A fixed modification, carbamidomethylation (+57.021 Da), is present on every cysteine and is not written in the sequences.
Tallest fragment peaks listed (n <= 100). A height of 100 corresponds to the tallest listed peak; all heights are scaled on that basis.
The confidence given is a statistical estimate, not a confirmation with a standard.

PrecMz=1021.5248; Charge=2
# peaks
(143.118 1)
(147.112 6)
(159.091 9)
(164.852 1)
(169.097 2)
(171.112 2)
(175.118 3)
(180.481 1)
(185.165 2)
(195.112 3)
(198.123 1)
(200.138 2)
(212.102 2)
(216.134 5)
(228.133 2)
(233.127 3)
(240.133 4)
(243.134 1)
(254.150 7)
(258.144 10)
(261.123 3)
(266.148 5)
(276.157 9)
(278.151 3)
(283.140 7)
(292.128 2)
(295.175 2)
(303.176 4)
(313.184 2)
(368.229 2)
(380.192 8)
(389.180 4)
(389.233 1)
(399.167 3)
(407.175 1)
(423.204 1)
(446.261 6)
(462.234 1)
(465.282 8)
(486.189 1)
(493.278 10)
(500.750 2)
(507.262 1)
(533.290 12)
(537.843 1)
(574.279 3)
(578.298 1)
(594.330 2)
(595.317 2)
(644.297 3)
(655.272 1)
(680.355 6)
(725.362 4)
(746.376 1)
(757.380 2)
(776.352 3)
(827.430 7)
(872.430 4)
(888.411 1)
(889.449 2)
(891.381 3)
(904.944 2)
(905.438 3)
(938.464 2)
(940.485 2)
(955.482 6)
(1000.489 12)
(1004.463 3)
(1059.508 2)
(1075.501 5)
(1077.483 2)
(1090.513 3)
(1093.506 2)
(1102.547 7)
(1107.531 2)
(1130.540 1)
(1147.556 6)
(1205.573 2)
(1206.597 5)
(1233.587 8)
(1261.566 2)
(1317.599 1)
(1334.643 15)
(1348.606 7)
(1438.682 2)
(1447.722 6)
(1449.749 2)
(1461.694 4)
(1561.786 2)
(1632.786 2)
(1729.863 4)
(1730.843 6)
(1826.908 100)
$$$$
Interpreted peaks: 147.112 y1 +K, 276.157 y2 +E, 389.233 y3 +I, 446.261 y4 +G, 533.290 y5 +S, 680.355 y6 +F, 827.430 y7 +F, 955.482 y8 +Q, 1102.547 y9 +F, 1233.587 y10 +M, 1334.643 y11 +T, 1447.722 y12 +I, 1561.786 y13 +N, 1632.786 y14 +A, 1729.863 y15 +P, 1826.908 y16 +P, 216.134 b2 +SK, 313.184 b3 +P, 595.317 b6 +PAN, 940.485 b9 +ITM, 258.144 y2-18, 938.464 y8-17, 1317.599 y11-17, 904.944 y16-18^2, 905.438 y16-17^2, 198.123 b2-18, 295.175 b3-18, 578.298 b6-17, 462.234 b9-17^2, 746.376 b13-18^2, 143.118 int GI-28, 169.097 int PA, 171.112 int GI, 195.112 int PP, 200.138 int NI-28, 228.133 int NI, 243.134 int IE, 266.148 int PPA, 283.140 int PAN, 292.128 int FSG, 380.192 int PPAN, 407.175 int MFQ, 423.204 int FQF, 493.278 int PPANI
First choice: SKPPANITMFQFFSGIEK, 99%
Elemental formula: C95H144N22O26S
Mass error: +0.4 ppm
Backbone bonds with an ion: 16 of 17
Protein: Protein FAM98A (Fam98a, Q5FWT1)
Position in protein: 156-173
Protein's organism: Rattus norvegicus
Stretches of unproven order: S1-K2

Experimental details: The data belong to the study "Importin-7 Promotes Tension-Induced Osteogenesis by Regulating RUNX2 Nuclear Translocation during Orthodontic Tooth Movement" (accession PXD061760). Species of origin: Rattus norvegicus. Conditions of this sample: material: bone marrow mesenchymal stem cells (lysate); pull-down: anti-IPO7 antibody; extract: immunoprecipitate. Digested with trypsin. The experiment used Q Exactive as its mass spectrometer. Fragment m/z values are singly charged equivalents where a charge could be assigned, and as recorded otherwise.